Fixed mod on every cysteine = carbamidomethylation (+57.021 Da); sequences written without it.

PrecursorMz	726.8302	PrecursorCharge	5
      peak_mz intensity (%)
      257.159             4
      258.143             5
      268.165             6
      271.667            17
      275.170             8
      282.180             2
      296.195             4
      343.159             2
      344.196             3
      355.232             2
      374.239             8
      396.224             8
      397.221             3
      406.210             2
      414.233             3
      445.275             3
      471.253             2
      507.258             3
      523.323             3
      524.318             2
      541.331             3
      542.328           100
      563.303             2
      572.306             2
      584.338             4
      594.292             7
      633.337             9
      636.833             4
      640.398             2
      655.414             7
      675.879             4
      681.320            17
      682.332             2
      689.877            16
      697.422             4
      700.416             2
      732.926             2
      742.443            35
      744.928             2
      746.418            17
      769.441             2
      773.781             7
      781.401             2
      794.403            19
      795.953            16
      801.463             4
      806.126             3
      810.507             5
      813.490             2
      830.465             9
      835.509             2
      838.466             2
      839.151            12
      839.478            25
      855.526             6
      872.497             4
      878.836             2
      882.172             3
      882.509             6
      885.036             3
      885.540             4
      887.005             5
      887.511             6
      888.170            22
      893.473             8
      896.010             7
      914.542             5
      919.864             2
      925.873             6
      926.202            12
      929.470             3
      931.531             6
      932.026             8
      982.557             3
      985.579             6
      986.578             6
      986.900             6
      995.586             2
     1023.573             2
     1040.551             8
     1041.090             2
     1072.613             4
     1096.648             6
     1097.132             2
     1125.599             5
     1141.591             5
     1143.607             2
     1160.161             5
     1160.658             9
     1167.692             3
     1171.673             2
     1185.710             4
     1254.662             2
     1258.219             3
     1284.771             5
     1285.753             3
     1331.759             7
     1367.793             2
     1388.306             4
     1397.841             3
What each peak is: {"y2+ +QK": 275.170, "y3+ +V": 374.239, "y4+ +A": 445.275, "y5+ +P": 542.328, "y5++": 271.667, "y6+ +I": 655.414, "y7+ +S": 742.443, "y8+ +I": 855.526, "y16++": 885.036, "y30+++": 1096.648, "b3+ +VQD": 343.159, "b4+ +K": 471.253, "b5+ +L": 584.338, "b6+ +L": 697.422, "b7+ +L": 810.507, "b11++": 633.337, "b12++ +L": 689.877, "b13++ +L": 746.418, "b14++ +V": 795.953, "b15++ +S": 839.478, "b16++ +L": 896.010, "b17++ +A": 931.531, "b21++": 1160.161, "b21+++": 773.781, "b22+++ +P": 806.126, "b23++ +V": 1258.219, "b23+++": 839.151, "b24++ +F": 1331.759, "b24+++": 888.170, "b25++ +L": 1388.306, "b25+++": 925.873, "y2-H2O+": 257.159, "y2-NH3+": 258.143, "b15-H2O++": 830.465, "b16-H2O++": 887.005, "b19-H2O++": 1023.573, "int. PAV": 268.165, "int. IPA": 282.180, "int. PVF": 344.196, "int. PAVQ": 396.224, "int. PAVQ isotope": 397.221, "y16++ isotope": 885.540, "b16-H2O++ isotope": 887.511, "b25+++ isotope": 926.202, "b17++ isotope": 932.026, "b21++ isotope": 1160.658}
First choice: VQDKLLLSACHLLVSLATTVRPVFLISIPAVQK 99%
Mods: only the fixed ones | Formula: C167H285N43O44S | Cleavages seen: 23 of 32 | Protein: Exportin-6 (XPO6, Q96QU8) | Observed mass: 3629.115 Da | Residues the ladder does not order: V1-D3, S8-H11, T18-R21, Q32-K33

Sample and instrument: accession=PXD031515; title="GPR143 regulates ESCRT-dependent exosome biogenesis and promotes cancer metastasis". The sample was sourced from Homo sapiens. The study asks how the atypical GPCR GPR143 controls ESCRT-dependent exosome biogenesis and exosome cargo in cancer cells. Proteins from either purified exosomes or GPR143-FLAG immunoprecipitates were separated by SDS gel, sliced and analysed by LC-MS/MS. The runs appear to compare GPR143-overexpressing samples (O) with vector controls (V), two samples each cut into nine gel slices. The peptides were measured on Q Exactive.